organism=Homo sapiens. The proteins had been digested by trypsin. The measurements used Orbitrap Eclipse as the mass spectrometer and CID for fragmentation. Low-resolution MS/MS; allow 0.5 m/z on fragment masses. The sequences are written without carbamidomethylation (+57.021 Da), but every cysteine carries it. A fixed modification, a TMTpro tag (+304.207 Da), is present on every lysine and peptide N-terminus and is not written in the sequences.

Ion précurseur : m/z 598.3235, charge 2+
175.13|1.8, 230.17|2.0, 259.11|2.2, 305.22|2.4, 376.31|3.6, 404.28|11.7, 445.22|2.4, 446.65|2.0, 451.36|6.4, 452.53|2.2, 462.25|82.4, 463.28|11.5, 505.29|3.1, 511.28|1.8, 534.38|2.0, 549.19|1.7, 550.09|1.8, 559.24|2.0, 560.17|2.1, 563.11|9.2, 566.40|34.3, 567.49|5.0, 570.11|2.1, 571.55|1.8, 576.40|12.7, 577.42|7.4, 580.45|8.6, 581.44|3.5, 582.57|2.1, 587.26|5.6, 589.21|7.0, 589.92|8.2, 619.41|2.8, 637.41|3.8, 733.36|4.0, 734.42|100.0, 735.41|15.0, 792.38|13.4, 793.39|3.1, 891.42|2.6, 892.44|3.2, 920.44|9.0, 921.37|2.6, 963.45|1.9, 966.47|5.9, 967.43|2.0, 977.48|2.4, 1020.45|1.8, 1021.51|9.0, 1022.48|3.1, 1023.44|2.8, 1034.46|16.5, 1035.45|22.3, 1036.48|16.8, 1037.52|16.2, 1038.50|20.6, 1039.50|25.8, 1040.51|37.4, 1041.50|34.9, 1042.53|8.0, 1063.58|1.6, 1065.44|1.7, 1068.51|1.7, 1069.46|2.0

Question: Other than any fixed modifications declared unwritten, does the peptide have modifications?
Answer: No reportable modification.

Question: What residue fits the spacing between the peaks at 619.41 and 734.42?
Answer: The match is aspartate (D): gap 115.01, residue mass 115.03.

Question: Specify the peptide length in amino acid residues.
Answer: Residues: 7.

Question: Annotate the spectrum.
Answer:
175.13 → y1
462.25 → y3
792.38 → y6
404.28 → b1
505.29 → b2
619.41 → b3
734.42 → b4
920.44 → b5
1021.51 → b6
259.11 → y2-NH3
445.22 → y3-NH3
559.24 → y4-H2O
560.17 → y4-NH3
376.31 → a1
892.44 → a5
463.28 → y3 isotope
735.41 → b4 isotope
793.39 → y6 isotope
921.37 → b5 isotope
1022.48 → b6 isotope

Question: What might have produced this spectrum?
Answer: VTNDWTR [0.99]

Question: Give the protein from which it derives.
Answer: Rootletin (CROCC, Q5TZA2), residues 260 to 266.